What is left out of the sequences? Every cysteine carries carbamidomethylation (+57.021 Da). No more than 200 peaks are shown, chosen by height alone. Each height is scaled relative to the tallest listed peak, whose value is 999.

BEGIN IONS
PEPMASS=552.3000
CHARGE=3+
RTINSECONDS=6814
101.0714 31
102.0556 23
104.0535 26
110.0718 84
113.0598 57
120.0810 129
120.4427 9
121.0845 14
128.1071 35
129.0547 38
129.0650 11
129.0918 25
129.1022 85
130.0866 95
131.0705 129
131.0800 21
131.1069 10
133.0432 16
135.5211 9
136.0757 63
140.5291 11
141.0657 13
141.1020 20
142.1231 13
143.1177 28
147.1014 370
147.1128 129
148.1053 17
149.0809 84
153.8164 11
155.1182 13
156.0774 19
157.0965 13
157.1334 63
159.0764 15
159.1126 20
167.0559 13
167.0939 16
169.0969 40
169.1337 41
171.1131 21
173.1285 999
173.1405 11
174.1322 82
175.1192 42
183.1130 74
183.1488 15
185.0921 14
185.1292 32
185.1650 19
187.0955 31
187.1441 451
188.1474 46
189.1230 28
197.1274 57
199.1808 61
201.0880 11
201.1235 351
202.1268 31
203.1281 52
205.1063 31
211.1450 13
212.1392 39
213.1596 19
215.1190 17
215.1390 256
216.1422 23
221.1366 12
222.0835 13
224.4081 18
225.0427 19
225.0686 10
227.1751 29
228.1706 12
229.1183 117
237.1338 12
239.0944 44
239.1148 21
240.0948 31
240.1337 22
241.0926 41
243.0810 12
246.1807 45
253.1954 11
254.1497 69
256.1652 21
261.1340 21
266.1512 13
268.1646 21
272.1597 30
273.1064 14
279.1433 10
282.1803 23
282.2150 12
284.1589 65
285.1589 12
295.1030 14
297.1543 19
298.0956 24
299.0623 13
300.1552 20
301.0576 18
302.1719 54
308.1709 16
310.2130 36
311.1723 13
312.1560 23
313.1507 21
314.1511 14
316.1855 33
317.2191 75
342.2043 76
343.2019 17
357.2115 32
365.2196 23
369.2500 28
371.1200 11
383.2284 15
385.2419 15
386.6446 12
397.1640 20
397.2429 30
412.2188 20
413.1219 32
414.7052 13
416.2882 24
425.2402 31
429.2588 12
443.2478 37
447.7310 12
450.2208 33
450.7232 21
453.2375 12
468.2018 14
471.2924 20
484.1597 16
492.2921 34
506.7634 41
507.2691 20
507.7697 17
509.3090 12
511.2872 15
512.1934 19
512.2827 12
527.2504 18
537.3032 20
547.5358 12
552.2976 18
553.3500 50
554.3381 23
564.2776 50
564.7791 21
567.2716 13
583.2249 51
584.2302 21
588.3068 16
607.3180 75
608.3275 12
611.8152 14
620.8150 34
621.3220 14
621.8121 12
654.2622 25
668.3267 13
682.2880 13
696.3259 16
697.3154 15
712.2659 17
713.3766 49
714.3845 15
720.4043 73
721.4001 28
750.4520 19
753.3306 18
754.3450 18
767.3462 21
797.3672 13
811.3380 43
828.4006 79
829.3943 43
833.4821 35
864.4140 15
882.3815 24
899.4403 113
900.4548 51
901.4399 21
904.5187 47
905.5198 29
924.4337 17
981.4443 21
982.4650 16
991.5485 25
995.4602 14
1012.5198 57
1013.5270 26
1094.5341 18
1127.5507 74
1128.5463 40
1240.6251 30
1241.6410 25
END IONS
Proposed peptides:
* SLTLLDLADCHVAVK | near certain, 99%
Molecular formula: C72H123N19O23S; Theoretical neutral mass: 1653.8760 Da; Precursor mass error: +1.3 ppm; Backbone bonds with an ion: 12 of 14; Source protein: Flagellar associated protein (CHLRE_09g397993v5, A0A2K3DES5); Protein positions: 100-114; Species: Chlamydomonas reinhardtii; Precursor neutral mass: 1653.878 Da
Peak labels:
| m/z | ion |
|---|---|
| 110.0718 | imm H |
| 129.1022 | y1-H2O |
| 130.0866 | y1-NH3 |
| 133.0432 | imm C(cam) |
| 147.1128 | y1 |
| 159.1126 | y3^2+ |
| 173.1285 | a2 |
| 174.1322 | a2 iso1 |
| 183.1130 | b2-H2O |
| 201.1235 | b2 |
| 202.1268 | b2 iso1 |
| 228.1706 | y2-H2O |
| 246.1807 | y2 |
| 284.1589 | b3-H2O |
| 300.1552 | int DLA |
| 302.1719 | b3 |
| 308.1709 | int HVA |
| 317.2191 | y3 |
| 342.2043 | int LLD |
| 397.1640 | int CHV |
| 397.2429 | b4-H2O |
| 413.1219 | int DCH |
| 414.7052 | y7^2+ |
| 416.2882 | y4 |
| 443.2478 | int TLLD |
| 450.2208 | y8^2+ |
| 450.7232 | y8^2+ iso1 |
| 468.2018 | int CHVA |
| 484.1597 | int ADCH |
| 506.7634 | y9^2+ |
| 507.2691 | y9^2+ iso1 |
| 507.7697 | y9^2+ iso2 |
| 512.1934 | int DCHV |
| 552.2976 | precursor^3+ |
| 564.2776 | y10^2+ |
| 564.7791 | y10^2+ iso1 |
| 611.8152 | y11-H2O^2+ |
| 620.8150 | y11^2+ |
| 621.3220 | y11^2+ iso1 |
| 713.3766 | y6 |
| 714.3845 | y6 iso1 |
| 828.4006 | y7 |
| 899.4403 | y8 |
| 1012.5198 | y9 |
| 1013.5270 | y9 iso1 |
| 1127.5507 | y10 |
| 1128.5463 | y10 iso1 |
| 1240.6251 | y11 |

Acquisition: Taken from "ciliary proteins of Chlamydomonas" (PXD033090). In terms of species, the sample is from Chlamydomonas reinhardtii. Experimental condition: strain: 21gr (CC-1690, mt+); genotype: wild type; material: cilia. Proteolysis was carried out with trypsin. Which instrument and fragmentation? Q Exactive HF and HCD.